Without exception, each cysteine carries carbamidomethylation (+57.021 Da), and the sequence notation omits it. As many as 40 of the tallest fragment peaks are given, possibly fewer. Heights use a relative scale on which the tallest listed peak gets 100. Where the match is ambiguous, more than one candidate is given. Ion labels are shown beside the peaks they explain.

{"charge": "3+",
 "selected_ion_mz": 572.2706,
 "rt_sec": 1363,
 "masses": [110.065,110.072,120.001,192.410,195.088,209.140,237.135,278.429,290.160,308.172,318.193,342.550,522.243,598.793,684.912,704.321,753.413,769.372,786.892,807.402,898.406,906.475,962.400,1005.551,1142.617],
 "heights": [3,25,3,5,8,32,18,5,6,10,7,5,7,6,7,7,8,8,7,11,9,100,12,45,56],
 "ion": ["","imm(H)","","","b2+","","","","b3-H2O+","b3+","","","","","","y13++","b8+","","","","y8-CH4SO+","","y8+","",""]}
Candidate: HGLFGAGIESSHAM(+15.99)ER
Conf.: very likely
Alternative assignments: n/a
Modifications: oxidation on M14; Elemental formula: C72H111N23O24S; Explained intensity: 21%; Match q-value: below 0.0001; Measured neutral mass: 1713.790 Da; Stretches of unproven order: H1-G2, F4-I8, E9-R16

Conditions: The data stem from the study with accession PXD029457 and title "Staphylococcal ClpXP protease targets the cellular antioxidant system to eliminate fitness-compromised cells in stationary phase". Sample from Staphylococcus aureus. Proteolysis: trypsin. Instrument: Orbitrap Fusion Lumos.